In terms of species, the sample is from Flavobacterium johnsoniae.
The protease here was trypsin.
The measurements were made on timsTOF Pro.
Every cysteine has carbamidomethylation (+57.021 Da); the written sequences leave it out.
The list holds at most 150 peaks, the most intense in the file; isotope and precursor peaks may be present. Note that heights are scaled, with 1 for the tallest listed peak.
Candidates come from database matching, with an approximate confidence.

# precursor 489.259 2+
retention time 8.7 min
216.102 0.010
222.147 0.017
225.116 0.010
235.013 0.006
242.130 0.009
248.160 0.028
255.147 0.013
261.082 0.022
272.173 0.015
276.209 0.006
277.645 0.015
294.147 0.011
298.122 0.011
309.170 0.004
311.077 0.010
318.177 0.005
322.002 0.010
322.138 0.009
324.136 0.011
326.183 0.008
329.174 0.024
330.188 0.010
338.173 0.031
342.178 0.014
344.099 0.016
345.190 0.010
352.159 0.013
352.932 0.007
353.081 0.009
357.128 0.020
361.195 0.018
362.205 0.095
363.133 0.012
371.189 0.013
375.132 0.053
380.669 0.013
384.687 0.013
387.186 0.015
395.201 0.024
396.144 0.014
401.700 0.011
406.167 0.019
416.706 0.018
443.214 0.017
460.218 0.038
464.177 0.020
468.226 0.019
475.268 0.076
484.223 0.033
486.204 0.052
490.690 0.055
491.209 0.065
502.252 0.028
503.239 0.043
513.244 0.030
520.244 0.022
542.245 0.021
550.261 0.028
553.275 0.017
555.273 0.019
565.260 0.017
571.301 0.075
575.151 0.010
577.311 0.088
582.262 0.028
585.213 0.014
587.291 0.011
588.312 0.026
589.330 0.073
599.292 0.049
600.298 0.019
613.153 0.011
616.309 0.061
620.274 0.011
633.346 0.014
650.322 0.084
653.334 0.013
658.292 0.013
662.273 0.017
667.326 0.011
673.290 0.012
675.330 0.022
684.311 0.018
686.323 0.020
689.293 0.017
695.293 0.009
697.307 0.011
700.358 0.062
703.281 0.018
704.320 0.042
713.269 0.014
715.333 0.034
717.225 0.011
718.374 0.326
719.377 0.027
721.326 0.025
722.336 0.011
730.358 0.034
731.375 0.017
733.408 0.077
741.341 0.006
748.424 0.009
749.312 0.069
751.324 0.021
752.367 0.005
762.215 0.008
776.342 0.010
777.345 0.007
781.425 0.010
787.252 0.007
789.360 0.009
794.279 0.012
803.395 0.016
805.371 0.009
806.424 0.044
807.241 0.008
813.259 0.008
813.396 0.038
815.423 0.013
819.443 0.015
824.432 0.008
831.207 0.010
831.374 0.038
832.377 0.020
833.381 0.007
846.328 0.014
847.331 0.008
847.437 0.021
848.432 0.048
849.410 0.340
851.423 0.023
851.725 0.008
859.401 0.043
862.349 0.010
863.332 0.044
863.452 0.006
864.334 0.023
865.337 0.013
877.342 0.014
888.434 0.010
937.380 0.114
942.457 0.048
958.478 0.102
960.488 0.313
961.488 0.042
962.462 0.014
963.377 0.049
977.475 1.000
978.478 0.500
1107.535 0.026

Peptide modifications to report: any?
None to report.

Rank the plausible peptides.
KMENINTK (confident)

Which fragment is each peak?
242.130,b2-18
248.160,y2
342.178,int. NIN
361.195,a3
362.205,y3
375.132,int. MEN
486.204,b4-17
589.330,y5
599.292,b5-17
600.298,b5-17 M+1
616.309,b5
700.358,y6-18
718.374,y6
719.377,y6 M+1
730.358,b6
813.396,b7-18
849.410,y7

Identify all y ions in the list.
y2, y3, y5, y6 and y7.